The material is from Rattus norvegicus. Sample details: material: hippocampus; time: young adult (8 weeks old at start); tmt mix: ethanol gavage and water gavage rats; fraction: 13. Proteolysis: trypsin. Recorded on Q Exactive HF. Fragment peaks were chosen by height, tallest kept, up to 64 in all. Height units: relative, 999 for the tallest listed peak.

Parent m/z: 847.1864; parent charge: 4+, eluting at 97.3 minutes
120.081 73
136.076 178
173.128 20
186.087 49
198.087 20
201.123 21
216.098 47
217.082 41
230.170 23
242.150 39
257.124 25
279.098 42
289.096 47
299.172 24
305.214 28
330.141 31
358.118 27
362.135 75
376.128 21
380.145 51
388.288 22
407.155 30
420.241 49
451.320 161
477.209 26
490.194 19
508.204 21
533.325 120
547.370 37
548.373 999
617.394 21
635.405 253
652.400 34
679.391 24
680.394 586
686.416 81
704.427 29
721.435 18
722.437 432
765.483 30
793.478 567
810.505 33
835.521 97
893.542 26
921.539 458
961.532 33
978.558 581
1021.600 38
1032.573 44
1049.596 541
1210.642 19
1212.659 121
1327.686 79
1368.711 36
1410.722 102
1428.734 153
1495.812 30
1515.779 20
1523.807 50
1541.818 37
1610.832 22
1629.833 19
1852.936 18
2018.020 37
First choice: [TMTpro]-DLFLQGAYDTISQNFGTC[Carbamidomethyl]QSLSSPK[TMTpro] (secure)
Modifications: a TMTpro tag on the N-terminus, carbamidomethylation on C18 and a TMTpro tag on K25
Elemental formula: C137[13C]14H235N33[15N]4O48S
Calculated mass: 3384.7157 Da
Precursor error: +0.2 ppm
Matched intensity: 96%
Bonds covered: 20 of 24
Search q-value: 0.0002
Protein match: Dipeptidyl peptidase 2 (Dpp7, Q9EPB1)
Position in protein: 239-263
Taxon: Rattus norvegicus
Neutral mass: 3384.716 Da
Residues the ladder does not order: S12-Q13, G16-T17, C18-S20
Peak annotations: 548.37 (y2), 680.39 (b3), 978.56 (b6), 793.48 (b4), 1049.60 (b7), 921.54 (b5), 722.44 (y4), 635.41 (y3), 136.08 (imm. Y), 451.32 (y1), 1428.73 (b10), 1212.66 (b8), 533.33 (b2), 1410.72 (b10-18), 835.52 (y5), 1327.69 (b9), 362.14 (int(YDT-18)), 120.08 (imm. F), 380.15 (int(YDT)), 1523.81 (b11-18), 420.24 (b1), 186.09 (int(QG)), 289.10 (int(C[Carbamidomethyl]Q)), 216.10 (int(SQ)), 1032.57 (b7-17), 279.10 (int(YD)), 217.08 (int(DT)), 242.15 (int(LQ)), 1021.60 (a7), 2018.02 (b15), 1541.82 (b11), 1368.71 (y10), 652.40 (a3), 961.53 (b6-17), 330.14 (int(SQN)), 765.48 (a4), 407.16 (int(GAYD)), 704.43 (y4-18), 305.21 (tag ion), 358.12 (int(C[Carbamidomethyl]QS-18)), 477.21 (int(SQNF)), 893.54 (a5), 257.12 (int(QGA)), 299.17 (int(LQG)), 1610.83 (b12-18), 376.13 (int(C[Carbamidomethyl]QS)), 617.39 (y3-18), 201.12 (int(IS)), 1515.78 (y11), 198.09 (int(SQ-18)), 173.13 (int(IS-28)), 1210.64 (y8), 1629.83 (y12), 1852.94 (b14-18)